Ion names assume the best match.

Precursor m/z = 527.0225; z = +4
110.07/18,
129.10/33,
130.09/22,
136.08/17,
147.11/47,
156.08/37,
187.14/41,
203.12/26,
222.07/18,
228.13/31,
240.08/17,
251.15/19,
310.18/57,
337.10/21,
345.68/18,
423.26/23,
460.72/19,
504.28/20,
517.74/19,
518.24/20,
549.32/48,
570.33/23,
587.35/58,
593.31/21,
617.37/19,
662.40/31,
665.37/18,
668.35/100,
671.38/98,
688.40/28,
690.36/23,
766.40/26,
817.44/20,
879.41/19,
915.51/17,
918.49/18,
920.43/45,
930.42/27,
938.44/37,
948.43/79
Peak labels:
593.31 y5
690.36 y6 +P
345.68 y6(2+)
915.51 y8 +PK
668.35 y12(2+)
766.40 y14(2+) +PV
228.13 b2 +VQ
518.24 int(PHDAP)
110.07 H immonium
136.08 Y immonium
What it could be:
1. VQMVDPVPHDAPKPPGYTR with an M+1 precursor | 0.90
Formula: C94H146N26O27S
Calculated monoisotopic mass: 2103.0571 Da
Matched intensity: 23%
Protein: Metallophosphoesterase domain-containing protein 1 (MPPED1, O15442)
Residues: 73-91
Measured neutral mass: 2104.061 Da (M+1 peak)
Order not fixed by the main ion series: V1-Q2, M3-D5, P6-V7, P8-A11, P12-K13, P15-R19

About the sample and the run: Sample origin: Homo sapiens. The spectra were recorded with HCD fragmentation.